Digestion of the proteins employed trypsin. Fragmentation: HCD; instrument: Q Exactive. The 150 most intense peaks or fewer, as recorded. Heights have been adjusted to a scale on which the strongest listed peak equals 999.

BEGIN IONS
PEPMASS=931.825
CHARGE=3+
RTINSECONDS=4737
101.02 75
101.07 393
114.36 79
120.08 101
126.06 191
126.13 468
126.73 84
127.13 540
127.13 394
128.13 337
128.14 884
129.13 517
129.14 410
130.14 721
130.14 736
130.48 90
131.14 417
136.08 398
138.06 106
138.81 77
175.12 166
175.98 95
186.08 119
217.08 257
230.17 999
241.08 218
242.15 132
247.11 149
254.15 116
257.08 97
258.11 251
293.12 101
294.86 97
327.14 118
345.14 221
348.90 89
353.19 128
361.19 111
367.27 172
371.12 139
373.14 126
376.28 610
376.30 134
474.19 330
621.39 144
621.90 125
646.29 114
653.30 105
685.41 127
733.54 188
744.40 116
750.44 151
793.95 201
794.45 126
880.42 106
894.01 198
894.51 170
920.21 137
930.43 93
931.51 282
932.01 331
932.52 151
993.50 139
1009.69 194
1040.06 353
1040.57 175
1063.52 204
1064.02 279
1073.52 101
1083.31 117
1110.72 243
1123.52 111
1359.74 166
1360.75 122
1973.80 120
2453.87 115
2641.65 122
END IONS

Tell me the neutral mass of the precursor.
With 1.00728 as the proton mass, (m/z − 1.00728) × 3 = 2792.453 Da.

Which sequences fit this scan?
1) TDQELQYESLSEEMTYLK[TMT6plex]K[TMT6plex] - firm, 99%

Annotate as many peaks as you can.
  101.07 Q immonium
  126.13 tag reporter
  127.13 tag reporter
  127.13 tag reporter
  128.13 tag reporter
  128.14 tag reporter
  129.13 tag reporter
  129.14 tag reporter
  130.14 tag reporter
  130.14 tag reporter
  131.14 tag reporter
  136.08 Y immonium
  217.08 b2
  230.17 cleaved tag
  327.14 b3-H2O
  345.14 b3
  367.27 y2^2
  373.14 int DQE
  376.28 y1
  474.19 b4
  621.39 y6^2
  621.90 y6^2 iso1
  733.54 y2
  750.44 y8^2
  793.95 y9^2
  794.45 y9^2 iso1
  894.01 y11^2
  894.51 y11^2 iso1
  1009.69 y4
  1040.06 y13^2
  1040.57 y13^2 iso1
  1110.72 y5

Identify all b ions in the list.
b2, b3 and b4.

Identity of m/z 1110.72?
m/z 1110.72: y5, the last 5 residues (TYLKK), charge 1+.